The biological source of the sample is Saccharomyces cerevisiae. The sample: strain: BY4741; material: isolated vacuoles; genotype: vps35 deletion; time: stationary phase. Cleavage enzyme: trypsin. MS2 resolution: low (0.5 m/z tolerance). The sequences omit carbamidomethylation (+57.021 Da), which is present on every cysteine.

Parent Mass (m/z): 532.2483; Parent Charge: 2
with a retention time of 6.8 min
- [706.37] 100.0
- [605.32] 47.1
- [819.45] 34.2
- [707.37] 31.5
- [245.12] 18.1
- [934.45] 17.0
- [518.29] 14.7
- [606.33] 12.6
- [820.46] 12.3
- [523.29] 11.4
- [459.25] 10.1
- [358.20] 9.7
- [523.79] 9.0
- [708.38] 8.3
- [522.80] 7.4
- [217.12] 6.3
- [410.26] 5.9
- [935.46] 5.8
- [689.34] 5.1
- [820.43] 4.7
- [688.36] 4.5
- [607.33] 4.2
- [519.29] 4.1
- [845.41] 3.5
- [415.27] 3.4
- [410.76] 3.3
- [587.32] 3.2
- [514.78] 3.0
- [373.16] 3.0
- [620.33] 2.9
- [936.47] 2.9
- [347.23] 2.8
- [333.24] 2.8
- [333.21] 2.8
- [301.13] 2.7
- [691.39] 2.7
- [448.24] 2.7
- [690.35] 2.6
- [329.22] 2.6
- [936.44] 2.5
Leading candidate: DEITSGNEAK
ID confidence: high
Elemental formula: C42H70N12O20 | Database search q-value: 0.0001 | From protein: Signal recognition particle receptor subunit alpha homolog (SRP101, P32916) | Species: Saccharomyces cerevisiae | Neutral mass: 1062.482 Da
Labelled peaks:
- [706.37] 100.0 y7
- [605.32] 47.1 y6
- [819.45] 34.2 y8
- [707.37] 31.5 y7 iso1
- [245.12] 18.1 b2
- [934.45] 17.0 none
- [518.29] 14.7 y5
- [606.33] 12.6 y6 iso1
- [820.46] 12.3 none
- [523.29] 11.4 p-H2O^2
- [459.25] 10.1 b4
- [358.20] 9.7 b3
- [523.79] 9.0 none
- [708.38] 8.3 none
- [522.80] 7.4 none
- [217.12] 6.3 a2
- [410.26] 5.9 y8^2
- [935.46] 5.8 none
- [689.34] 5.1 none
- [820.43] 4.7 y8 iso1
- [688.36] 4.5 y7-H2O
- [607.33] 4.2 none
- [519.29] 4.1 y5 iso1
- [845.41] 3.5 none
- [415.27] 3.4 none
- [410.76] 3.3 none
- [587.32] 3.2 y6-H2O
- [514.78] 3.0 none
- [373.16] 3.0 none
- [620.33] 2.9 none
- [936.47] 2.9 none
- [347.23] 2.8 y3
- [333.24] 2.8 none
- [333.21] 2.8 none
- [301.13] 2.7 none
- [691.39] 2.7 none
- [448.24] 2.7 none
- [690.35] 2.6 none
- [329.22] 2.6 y3-H2O
- [936.44] 2.5 none